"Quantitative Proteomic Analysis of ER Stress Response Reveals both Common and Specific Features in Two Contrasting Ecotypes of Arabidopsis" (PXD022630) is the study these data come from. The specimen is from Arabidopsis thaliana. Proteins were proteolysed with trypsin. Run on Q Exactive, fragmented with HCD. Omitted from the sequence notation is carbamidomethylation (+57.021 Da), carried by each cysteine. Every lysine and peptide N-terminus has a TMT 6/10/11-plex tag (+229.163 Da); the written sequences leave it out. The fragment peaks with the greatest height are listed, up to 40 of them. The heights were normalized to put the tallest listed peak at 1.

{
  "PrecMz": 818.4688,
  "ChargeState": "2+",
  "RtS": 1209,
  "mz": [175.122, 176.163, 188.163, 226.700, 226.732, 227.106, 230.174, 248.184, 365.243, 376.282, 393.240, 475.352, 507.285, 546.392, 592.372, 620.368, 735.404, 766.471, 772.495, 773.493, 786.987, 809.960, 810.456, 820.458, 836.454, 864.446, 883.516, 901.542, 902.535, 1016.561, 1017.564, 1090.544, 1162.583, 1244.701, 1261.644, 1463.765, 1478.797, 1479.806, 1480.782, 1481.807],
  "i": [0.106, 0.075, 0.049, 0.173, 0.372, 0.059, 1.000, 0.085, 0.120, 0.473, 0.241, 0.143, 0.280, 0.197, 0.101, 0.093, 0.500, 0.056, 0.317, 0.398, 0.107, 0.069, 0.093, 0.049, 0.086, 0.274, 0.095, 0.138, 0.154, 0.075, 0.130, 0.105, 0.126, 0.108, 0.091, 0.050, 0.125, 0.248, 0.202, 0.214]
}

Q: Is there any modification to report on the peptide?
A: No, none to report.

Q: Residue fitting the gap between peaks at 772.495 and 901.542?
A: Gap 129.047: glutamate (E), residue mass 129.043.

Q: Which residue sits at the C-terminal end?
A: Lysine, symbol K.

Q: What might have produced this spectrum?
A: YNIDEPEAVK
Match probability: 99%

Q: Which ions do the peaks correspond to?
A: 227.11 int. EP; 230.17 whole tag; 365.24 a1; 376.28 y1; 393.24 b1; 475.35 y2; 507.29 b2; 546.39 y3; 592.37 a3; 620.37 b3; 735.40 b4; 772.50 y5; 809.96 prec-NH3^2; 810.46 prec-NH3^2 M+1; 836.45 a5; 864.45 b5; 883.52 y6-H2O; 901.54 y6; 902.54 y6 M+1; 1016.56 y7; 1090.54 b7

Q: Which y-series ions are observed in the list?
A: y1, y2, y3, y5, y6 and y7.

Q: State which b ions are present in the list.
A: b1, b2, b3, b4, b5 and b7.